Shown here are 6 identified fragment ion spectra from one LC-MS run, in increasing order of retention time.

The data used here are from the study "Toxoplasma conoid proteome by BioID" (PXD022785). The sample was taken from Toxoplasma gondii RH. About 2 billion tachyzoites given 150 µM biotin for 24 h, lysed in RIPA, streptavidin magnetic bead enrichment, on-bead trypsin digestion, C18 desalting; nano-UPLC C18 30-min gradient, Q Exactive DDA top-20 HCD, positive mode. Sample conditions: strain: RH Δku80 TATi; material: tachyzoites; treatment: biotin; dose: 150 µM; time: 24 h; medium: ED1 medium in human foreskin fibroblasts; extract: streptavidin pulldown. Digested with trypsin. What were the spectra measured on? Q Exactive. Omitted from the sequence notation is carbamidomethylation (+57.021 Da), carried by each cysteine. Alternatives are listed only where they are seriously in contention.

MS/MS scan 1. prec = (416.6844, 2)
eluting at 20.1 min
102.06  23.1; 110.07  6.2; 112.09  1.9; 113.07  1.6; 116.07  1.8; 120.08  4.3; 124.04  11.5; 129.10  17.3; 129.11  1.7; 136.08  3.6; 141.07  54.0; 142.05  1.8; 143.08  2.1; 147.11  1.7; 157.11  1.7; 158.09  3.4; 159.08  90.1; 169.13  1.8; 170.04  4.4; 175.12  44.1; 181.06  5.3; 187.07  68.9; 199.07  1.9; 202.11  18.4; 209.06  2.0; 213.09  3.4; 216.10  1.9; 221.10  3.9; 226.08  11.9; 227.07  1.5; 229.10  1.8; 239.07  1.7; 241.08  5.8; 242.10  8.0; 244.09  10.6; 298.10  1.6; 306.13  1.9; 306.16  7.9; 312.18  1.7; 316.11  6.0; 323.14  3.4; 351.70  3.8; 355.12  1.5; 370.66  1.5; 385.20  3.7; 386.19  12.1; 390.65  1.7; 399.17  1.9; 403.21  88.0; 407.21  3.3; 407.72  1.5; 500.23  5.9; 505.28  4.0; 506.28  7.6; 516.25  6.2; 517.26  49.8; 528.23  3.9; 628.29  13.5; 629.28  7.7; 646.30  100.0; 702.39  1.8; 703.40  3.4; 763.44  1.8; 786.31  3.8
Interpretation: GEENPMR
Confidence in the match: firm, 99%
Interpreted peaks:
y1	175.12
y2	306.16
y3	403.21
y4	517.26
y5	646.30
b2	187.07
b3	316.11
y1-H2O	157.11
y1-NH3	158.09
y3-H2O	385.20
y3-NH3	386.19
y4-NH3	500.23
y5-H2O	628.29
b3-H2O	298.10
a2	159.08
int EN-CO	216.10
int EN-H2O	226.08
int PM	229.10
int EN	244.09
imm(E)	102.06
imm(R-NH3)	112.09
imm(R)	129.11

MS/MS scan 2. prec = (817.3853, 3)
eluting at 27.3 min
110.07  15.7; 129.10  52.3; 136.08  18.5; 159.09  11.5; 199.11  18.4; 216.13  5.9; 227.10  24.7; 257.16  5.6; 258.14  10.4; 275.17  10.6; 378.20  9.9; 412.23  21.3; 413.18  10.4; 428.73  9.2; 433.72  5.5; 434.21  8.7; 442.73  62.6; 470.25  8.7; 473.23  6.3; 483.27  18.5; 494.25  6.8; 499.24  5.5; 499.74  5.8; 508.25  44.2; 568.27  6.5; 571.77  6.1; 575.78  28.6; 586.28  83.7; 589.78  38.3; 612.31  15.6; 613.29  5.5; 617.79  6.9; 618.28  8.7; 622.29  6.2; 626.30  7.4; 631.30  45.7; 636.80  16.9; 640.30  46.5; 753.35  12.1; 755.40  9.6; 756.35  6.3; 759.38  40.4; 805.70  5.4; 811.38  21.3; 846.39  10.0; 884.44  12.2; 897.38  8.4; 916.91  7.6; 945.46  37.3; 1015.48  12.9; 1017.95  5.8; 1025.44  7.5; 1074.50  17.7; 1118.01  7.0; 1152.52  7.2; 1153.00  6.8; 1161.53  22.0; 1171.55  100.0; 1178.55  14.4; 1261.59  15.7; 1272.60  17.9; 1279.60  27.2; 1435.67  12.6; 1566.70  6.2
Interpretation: KSTVTTHEMYTPEWFEAHQK
Confidence in the match: firm, 99%
Interpreted peaks:
y2	275.17
y3	412.23
y4	483.27
y5	612.31
y6	759.38
y7	945.46
y7++	473.23
y8	1074.50
y9	1171.55
y9++	586.28
y10	1272.60
y10++	636.80
y11	1435.67
y12	1566.70
y14++	916.91
y16++	1017.95
y18++	1118.01
y19++	1161.53
b2	216.13
b7	755.40
b7++	378.20
b8	884.44
b8++	442.73
b9	1015.48
b9++	508.25
b10	1178.55
b10++	589.78
b11	1279.60
b11++	640.30
b13++	753.35
b14++	846.39
b19++	1152.52
y1-H2O	129.10
y2-H2O	257.16
y2-NH3	258.14
y19-NH3++	1153.00
b2-NH3	199.11
b8-H2O++	433.72
b8-NH3++	434.21
b9-H2O++	499.24
b9-NH3++	499.74
b11-H2O	1261.59
b11-H2O++	631.30
prec-H2O+++	811.38
int PE	227.10
int PEW	413.18
imm(H)	110.07
imm(Y)	136.08
imm(W)	159.09

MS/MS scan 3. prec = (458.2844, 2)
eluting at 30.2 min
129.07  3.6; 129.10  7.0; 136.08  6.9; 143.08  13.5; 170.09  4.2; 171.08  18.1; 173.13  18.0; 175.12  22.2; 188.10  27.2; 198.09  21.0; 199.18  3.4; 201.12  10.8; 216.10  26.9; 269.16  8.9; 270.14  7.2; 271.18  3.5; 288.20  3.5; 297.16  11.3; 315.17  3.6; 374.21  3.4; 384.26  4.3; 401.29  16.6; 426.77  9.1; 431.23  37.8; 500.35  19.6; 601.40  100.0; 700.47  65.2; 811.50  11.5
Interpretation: NTVTVLLR
Confidence in the match: firm, 99%
Interpreted peaks:
y1	175.12
y2	288.20
y3	401.29
y4	500.35
y5	601.40
y6	700.47
b2	216.10
b3	315.17
y2-NH3	271.18
y3-NH3	384.26
b2-H2O	198.09
b3-H2O	297.16
a2	188.10
int TV-CO	173.13
int TV	201.12

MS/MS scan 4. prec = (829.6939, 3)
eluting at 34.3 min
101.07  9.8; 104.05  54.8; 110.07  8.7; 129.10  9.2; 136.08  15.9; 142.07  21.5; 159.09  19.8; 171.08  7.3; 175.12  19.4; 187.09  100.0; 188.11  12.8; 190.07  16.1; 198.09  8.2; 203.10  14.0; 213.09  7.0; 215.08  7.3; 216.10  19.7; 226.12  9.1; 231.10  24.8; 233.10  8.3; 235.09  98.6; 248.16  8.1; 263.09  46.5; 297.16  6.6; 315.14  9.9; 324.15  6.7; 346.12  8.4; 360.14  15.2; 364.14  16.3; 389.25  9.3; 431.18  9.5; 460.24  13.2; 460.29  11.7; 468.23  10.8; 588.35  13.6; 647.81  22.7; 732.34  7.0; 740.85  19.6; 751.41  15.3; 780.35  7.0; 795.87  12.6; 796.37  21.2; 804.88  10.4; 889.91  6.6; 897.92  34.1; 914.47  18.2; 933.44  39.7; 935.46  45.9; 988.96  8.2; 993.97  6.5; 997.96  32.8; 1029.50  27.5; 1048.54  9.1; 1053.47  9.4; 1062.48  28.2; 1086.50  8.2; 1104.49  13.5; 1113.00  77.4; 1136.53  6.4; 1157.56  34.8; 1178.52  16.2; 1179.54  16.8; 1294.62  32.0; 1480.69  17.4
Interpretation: MMTEEAWQWHQDYYQATIR
Confidence in the match: good, 90%
Interpreted peaks:
y1	175.12
y3	389.25
y4	460.29
y5	588.35
y6	751.41
y7	914.47
y8	1029.50
y9	1157.56
y10	1294.62
y10++	647.81
y11	1480.69
y11++	740.85
y12++	804.88
y13++	897.92
y14++	933.44
y15++	997.96
y16++	1062.48
y17++	1113.00
y18++	1178.52
b2	263.09
b3	364.14
y11-NH3++	732.34
y12-H2O++	795.87
y12-NH3++	796.37
y15-H2O++	988.96
y16-H2O++	1053.47
y17-NH3++	1104.49
b3-H2O	346.12
a2	235.09
int TE-CO	203.10
int TE-H2O	213.09
int MT-H2O	215.08
int TE	231.10
int MT	233.10
int WH	324.15
int TEE	360.14
int TEEA	431.18
imm(Q)	101.07
imm(M)	104.05
imm(H)	110.07
imm(Y)	136.08
imm(W)	159.09

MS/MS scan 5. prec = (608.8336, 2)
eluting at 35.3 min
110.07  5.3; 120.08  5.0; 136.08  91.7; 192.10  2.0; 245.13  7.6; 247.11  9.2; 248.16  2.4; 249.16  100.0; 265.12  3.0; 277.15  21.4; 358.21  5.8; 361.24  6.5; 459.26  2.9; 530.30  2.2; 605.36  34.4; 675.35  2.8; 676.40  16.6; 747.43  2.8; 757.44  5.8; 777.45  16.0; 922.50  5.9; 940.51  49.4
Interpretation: YIYTAPFLTK
Confidence in the match: firm, 99%
Interpreted peaks:
y2	248.16
y3	361.24
y5	605.36
y6	676.40
y7	777.45
y8	940.51
b2	277.15
y8-H2O	922.50
a2	249.16
int PF	245.13
int YT-H2O	247.11
int YT	265.12
int PFL	358.21
int PFLT	459.26
imm(F)	120.08
imm(Y)	136.08

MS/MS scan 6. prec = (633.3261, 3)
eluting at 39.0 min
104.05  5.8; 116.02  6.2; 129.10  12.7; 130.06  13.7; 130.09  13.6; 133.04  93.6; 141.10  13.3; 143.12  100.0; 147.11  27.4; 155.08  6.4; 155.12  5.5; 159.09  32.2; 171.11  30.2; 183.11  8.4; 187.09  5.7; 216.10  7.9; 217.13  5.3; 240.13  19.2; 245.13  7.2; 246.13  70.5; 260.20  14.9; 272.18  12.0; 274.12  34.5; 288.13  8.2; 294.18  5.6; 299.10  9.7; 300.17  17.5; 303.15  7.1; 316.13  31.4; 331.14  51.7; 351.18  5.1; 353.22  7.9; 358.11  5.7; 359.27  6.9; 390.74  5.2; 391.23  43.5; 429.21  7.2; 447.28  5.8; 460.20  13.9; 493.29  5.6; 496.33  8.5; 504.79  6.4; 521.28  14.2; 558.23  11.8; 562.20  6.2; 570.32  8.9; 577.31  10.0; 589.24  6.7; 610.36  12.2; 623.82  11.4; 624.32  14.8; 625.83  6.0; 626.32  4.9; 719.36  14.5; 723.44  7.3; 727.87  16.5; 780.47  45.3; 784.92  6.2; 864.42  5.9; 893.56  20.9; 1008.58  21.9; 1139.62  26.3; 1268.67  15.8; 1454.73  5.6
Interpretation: GLCLWEMDLGLNHVIK
Confidence in the match: firm, 99%
Interpreted peaks:
y1	147.11
y2	260.20
y3	359.27
y4	496.33
y5	610.36
y6	723.44
y7	780.47
y7++	390.74
y8	893.56
y8++	447.28
y9	1008.58
y9++	504.79
y10	1139.62
y10++	570.32
y11	1268.67
y12	1454.73
y12++	727.87
y14++	864.42
b2	171.11
b3	331.14
y1-H2O	129.10
y1-NH3	130.09
y11-H2O++	625.83
y11-NH3++	626.32
y12-NH3++	719.36
a2	143.12
a3	303.15
int LC-CO	246.13
int LW-CO	272.18
int LC	274.12
int WE-CO	288.13
int LW	300.17
int WE	316.13
int NHV	351.18
int LWE	429.21
int CLW	460.20
int WEMD	562.20
int CLWE	589.24
imm(M)	104.05
imm(C(cam))	133.04
imm(W)	159.09